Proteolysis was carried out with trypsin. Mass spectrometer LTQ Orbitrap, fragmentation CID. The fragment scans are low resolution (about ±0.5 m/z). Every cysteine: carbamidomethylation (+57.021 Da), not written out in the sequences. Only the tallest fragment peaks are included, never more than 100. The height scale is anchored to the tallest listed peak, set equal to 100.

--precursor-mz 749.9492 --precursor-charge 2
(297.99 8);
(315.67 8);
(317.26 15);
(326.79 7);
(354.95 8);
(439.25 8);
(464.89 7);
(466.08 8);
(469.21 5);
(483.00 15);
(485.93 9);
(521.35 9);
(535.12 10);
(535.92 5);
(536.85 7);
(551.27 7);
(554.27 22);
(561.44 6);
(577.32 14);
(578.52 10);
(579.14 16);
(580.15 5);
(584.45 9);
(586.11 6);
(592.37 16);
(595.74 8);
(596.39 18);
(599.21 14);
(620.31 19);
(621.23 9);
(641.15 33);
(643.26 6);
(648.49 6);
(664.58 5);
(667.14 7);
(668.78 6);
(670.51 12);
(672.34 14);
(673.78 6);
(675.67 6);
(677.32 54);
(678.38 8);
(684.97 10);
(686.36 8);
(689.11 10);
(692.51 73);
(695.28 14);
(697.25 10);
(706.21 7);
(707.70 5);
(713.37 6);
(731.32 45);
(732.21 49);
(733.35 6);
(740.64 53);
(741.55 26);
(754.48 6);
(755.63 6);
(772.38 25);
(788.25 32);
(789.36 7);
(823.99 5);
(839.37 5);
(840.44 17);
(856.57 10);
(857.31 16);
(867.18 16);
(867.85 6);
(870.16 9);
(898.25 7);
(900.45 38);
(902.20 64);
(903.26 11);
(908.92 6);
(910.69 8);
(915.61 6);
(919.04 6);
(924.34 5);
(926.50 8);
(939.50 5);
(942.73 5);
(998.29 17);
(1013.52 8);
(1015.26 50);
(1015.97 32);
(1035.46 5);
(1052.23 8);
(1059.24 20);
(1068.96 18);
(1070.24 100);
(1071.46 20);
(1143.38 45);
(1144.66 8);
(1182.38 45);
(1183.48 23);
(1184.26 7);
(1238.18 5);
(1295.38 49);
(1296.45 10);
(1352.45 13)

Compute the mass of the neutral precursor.
A neutral mass of 1497.884 Da follows from (m/z − 1.00728) × 2.

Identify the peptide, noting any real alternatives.
DSLLGLKENVIIGK [99%]

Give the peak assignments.
y6 = 643.26, y7 = 772.38, y8 = 900.45, y9 = 1013.52, y10 = 1070.24, y11 2+ = 592.37, y13 2+ = 692.51, b5 = 485.93, b6 = 599.21, b11 = 1182.38, b12 = 1295.38, b13 = 1352.45, b3-H2O = 297.99, parent-H2O 2+ = 740.64

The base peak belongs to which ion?
At m/z 1070.24 the ion is y10, which denotes the last 10 residues (GLKENVIIGK), charge 1+.

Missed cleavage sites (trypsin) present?
Yes, 1: after K7.